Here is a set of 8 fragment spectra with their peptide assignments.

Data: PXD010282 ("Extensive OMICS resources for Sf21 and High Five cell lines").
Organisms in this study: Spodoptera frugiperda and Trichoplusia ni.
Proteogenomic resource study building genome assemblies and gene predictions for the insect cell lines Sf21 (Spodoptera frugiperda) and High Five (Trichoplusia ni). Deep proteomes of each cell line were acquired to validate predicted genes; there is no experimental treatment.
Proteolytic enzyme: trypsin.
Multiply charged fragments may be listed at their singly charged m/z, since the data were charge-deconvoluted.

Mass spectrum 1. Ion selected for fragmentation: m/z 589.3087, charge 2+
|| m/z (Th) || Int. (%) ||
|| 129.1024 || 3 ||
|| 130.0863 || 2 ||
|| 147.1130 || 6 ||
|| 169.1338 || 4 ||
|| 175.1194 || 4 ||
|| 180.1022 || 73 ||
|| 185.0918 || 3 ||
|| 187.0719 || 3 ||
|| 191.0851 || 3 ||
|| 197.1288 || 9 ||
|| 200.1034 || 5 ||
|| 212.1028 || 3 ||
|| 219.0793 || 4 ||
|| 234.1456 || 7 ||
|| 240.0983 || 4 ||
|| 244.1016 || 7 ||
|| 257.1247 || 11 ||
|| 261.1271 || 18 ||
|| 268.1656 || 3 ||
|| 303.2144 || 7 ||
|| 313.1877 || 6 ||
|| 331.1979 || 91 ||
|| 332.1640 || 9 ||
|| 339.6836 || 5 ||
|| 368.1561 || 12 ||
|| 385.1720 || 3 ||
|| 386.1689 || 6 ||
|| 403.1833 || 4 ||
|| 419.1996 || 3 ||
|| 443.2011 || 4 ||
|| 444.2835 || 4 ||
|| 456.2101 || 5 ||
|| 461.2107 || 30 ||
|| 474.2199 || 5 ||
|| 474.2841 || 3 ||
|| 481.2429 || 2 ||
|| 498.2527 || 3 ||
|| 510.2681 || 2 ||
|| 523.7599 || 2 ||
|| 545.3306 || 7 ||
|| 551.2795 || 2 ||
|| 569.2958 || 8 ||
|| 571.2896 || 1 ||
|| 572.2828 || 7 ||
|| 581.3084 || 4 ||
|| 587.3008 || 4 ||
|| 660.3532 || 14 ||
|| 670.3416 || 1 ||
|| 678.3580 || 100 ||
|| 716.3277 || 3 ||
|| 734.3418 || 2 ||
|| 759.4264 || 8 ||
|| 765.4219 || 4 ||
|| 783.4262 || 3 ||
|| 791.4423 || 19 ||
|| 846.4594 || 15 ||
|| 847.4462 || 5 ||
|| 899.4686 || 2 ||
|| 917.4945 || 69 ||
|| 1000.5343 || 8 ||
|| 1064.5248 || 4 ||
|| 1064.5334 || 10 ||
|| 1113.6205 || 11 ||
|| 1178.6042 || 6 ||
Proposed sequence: LM[Oxidation]ASVDTIPSK
Match probability: 99%
Other candidates: -
Peak labels: y3+ = 331.1979; y9+ = 917.4945; b2+ = 261.1271; y8+ = 846.4594; y6+ = 660.3532; y10+ = 1064.5334; b3+ = 332.1640; b2-CH4SO+ = 197.1288; y7+ = 759.4264; b6-CH4SO+ = 569.2958; y10-CH4SO+ = 1000.5343; y2+ = 234.1456; y5+ = 545.3306; y1+ = 147.1130; y3-H2O+ = 313.1877; y4+ = 444.2835; int(SVDT) = 403.1833; b8-CH4SO+ = 783.4262; y1-H2O+ = 129.1024; b3-CH4SO+ = 268.1656; b4+ = 419.1996; b7-H2O+ = 716.3277; y10-H2O++ = 523.7599; b7+ = 734.3418; y1-NH3+ = 130.0863; b7-CH4SO+ = 670.3416

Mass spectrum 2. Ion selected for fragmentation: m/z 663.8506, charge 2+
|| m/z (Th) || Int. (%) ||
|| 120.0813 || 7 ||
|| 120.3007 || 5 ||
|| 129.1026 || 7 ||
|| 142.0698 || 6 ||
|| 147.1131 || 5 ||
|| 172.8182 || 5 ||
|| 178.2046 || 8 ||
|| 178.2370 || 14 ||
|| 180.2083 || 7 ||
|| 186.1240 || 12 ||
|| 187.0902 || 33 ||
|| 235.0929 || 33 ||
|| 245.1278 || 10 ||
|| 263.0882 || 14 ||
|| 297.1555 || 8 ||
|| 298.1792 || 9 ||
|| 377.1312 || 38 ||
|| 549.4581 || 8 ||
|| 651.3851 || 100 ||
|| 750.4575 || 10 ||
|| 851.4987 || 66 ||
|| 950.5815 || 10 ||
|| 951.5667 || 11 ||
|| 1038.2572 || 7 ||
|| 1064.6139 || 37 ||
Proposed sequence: MMNVTVPFLFK
Match probability: 99%
Other candidates: -
Peak labels: y5+ = 651.3851; y7+ = 851.4987; b3+ = 377.1312; y9+ = 1064.6139; a2+ = 235.0929; b2+ = 263.0882; int(PF) = 245.1278; y6+ = 750.4575; y8+ = 950.5815; imm(F) = 120.0813; y1-H2O+ = 129.1026; y1+ = 147.1131

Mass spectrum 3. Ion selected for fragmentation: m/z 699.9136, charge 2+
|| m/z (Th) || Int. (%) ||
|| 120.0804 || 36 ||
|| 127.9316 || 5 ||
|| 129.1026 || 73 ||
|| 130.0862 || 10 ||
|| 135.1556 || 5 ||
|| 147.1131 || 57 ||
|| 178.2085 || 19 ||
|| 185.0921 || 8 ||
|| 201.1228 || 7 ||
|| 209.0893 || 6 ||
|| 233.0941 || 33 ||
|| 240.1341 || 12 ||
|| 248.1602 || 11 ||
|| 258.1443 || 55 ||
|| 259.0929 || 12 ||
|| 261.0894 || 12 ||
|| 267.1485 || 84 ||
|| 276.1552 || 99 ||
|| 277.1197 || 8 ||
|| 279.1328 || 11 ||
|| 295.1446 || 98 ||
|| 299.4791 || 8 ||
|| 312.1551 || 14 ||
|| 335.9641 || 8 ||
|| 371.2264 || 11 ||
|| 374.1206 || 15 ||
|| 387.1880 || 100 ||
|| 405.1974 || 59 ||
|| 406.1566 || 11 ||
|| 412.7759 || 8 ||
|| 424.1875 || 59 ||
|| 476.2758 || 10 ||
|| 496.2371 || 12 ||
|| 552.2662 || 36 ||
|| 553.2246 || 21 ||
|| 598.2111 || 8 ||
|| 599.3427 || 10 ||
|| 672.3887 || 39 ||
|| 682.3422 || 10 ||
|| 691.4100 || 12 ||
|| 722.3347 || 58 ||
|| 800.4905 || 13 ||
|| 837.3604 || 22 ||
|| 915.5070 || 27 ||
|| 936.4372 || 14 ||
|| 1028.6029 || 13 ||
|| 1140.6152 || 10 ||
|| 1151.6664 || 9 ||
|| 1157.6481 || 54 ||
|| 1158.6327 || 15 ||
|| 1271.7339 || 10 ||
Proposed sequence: KLELDKPVDLTK
Match probability: 99%
Other candidates: -
Peak labels: y1-H2O+ = 129.1026; y1+ = 147.1131; y10+ = 1157.6481; y6+ = 672.3887; y8+ = 915.5070; int(PVD) = 312.1551; y9+ = 1028.6029; y7+ = 800.4905; parent-NH3++ = 691.4100; y2+ = 248.1602; b3+ = 371.2264; y1-NH3+ = 130.0862; b5+ = 599.3427; y10-NH3+ = 1140.6152; y4+ = 476.2758; b10+ = 1151.6664

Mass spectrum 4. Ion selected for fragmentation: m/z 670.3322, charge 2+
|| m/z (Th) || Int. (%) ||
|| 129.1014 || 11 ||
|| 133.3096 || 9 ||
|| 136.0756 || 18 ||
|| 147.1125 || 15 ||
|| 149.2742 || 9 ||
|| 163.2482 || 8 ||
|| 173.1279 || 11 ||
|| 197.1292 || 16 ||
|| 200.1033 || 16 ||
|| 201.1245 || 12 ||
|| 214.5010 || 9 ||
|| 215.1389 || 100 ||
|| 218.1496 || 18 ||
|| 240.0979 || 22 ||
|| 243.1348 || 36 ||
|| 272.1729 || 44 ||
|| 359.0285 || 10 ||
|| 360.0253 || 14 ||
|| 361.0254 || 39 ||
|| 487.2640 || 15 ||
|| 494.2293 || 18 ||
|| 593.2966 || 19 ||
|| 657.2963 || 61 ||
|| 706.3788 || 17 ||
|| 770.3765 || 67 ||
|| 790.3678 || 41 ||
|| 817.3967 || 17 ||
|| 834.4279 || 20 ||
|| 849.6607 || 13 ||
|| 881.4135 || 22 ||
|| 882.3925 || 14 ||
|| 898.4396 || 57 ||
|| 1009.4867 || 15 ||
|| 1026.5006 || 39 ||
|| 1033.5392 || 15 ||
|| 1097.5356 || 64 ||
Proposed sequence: ELAQQIYM[Oxidation]EAK
Match probability: 99%
Other candidates: -
Peak labels: a2+ = 215.1389; y6+ = 770.3765; y9+ = 1097.5356; y5+ = 657.2963; y7+ = 898.4396; y8+ = 1026.5006; b2+ = 243.1348; y7-NH3+ = 881.4135; y5-CH4SO+ = 593.2966; y2+ = 218.1496; imm(Y) = 136.0756; y4+ = 494.2293; y6-CH4SO+ = 706.3788; int(AQ) = 200.1033; y9-CH4SO+ = 1033.5392; y1+ = 147.1125; y2-NH3+ = 201.1245; y1-H2O+ = 129.1014

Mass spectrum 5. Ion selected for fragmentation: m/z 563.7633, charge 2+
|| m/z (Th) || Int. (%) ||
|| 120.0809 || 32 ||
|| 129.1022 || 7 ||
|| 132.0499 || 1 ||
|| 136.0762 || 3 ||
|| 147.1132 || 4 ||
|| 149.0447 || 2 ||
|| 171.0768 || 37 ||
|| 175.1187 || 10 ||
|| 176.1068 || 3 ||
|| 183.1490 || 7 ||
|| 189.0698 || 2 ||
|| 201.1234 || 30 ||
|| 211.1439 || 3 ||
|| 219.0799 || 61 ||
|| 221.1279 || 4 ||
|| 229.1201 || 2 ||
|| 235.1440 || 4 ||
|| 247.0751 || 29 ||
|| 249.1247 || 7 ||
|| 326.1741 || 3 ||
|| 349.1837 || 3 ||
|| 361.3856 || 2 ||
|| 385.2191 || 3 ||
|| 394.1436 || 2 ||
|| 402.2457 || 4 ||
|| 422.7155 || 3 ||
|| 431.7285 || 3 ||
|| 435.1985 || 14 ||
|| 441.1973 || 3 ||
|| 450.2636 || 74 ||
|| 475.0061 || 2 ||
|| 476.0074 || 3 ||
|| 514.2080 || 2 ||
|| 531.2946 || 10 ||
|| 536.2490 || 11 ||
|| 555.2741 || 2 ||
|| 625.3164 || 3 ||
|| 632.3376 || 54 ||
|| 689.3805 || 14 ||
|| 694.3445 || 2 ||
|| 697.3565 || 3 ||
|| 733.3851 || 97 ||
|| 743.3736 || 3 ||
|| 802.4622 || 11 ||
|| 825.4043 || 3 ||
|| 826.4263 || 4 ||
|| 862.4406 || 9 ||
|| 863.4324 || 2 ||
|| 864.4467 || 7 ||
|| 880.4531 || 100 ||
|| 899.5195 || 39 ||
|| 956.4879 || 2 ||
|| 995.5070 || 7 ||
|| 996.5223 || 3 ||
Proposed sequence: DMFTTENIR
Match probability: 99%
Other candidates: -
Peak labels: y7+ = 880.4531; y6+ = 733.3851; a2+ = 219.0799; y5+ = 632.3376; imm(F) = 120.0809; b2+ = 247.0751; y4+ = 531.2946; y1+ = 175.1187; y7-H2O+ = 862.4406; int(FT) = 249.1247; y3+ = 402.2457; int(FT-CO) = 221.1279; y7-H2O++ = 431.7285; y3-NH3+ = 385.2191; y7-NH3+ = 863.4324; b3+ = 394.1436

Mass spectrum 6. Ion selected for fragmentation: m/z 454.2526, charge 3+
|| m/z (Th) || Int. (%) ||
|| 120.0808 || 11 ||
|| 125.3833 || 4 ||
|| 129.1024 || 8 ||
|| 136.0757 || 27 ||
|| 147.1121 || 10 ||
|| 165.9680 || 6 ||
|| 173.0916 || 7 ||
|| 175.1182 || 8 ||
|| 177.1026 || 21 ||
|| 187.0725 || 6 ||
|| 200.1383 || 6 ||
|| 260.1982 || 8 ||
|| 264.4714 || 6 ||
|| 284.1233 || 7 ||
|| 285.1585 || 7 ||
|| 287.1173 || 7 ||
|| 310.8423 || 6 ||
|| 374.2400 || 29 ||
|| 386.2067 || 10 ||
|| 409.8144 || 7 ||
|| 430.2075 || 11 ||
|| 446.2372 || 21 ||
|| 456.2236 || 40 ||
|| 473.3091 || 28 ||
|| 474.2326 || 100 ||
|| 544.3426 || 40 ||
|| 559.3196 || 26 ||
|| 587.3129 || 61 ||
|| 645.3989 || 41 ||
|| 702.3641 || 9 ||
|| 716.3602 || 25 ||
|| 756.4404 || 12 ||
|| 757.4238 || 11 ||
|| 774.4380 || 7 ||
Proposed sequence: RDTTLETAVNIK
Match probability: 99%
Other candidates: -
Peak labels: b4+ = 474.2326; b5+ = 587.3129; y6+ = 645.3989; y5+ = 544.3426; b4-H2O+ = 456.2236; y3+ = 374.2400; y4+ = 473.3091; a5+ = 559.3196; b6+ = 716.3602; a4+ = 446.2372; int(TAVN) = 386.2067; y1+ = 147.1121; y1-H2O+ = 129.1024; y2+ = 260.1982; b5-H2O++ = 285.1585; int(TA) = 173.0916; y7+ = 774.4380

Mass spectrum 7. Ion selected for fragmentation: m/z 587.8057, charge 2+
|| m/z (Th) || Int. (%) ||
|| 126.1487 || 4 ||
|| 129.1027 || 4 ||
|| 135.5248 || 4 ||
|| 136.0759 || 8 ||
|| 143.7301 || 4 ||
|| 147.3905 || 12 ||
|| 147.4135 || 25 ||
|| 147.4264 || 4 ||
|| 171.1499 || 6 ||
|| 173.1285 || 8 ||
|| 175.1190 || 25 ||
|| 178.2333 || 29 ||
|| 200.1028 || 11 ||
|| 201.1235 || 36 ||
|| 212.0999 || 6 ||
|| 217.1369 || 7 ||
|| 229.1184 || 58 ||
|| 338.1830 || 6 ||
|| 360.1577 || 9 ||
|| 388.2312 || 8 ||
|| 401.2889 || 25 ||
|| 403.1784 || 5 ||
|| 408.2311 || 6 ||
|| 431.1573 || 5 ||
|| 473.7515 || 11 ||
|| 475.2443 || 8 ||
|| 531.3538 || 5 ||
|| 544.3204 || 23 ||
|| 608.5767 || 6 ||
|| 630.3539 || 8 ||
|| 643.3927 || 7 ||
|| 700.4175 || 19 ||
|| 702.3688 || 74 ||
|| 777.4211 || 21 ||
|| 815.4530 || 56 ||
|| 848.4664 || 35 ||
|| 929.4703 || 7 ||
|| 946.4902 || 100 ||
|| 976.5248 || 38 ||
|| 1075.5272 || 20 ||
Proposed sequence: VEMLLNHYR
Match probability: 99%
Other candidates: -
Peak labels: y7+ = 946.4902; y5+ = 702.3688; b2+ = 229.1184; y6+ = 815.4530; a2+ = 201.1235; y1+ = 175.1190; y8+ = 1075.5272; y7++ = 473.7515; b3+ = 360.1577; y3+ = 475.2443; imm(Y) = 136.0759; y7-NH3+ = 929.4703; y2+ = 338.1830; y6++ = 408.2311

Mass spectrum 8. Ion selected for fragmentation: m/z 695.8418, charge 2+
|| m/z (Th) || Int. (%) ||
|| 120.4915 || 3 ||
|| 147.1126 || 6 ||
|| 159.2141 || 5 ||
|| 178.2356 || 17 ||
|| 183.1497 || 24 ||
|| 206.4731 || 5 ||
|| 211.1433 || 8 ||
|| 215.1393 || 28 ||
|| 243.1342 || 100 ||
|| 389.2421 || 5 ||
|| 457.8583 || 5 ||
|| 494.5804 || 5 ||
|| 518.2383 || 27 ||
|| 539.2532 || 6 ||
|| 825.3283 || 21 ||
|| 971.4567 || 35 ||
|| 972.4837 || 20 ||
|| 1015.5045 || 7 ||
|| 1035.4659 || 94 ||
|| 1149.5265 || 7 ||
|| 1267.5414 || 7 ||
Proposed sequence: IEIPIEADSEM[Oxidation]K
Match probability: 90%
Other candidates: -
Peak labels: b2+ = 243.1342; y9+ = 1035.4659; a2+ = 215.1393; y9++ = 518.2383; int(IP-CO) = 183.1497; y7+ = 825.3283; int(IP) = 211.1433; y1+ = 147.1126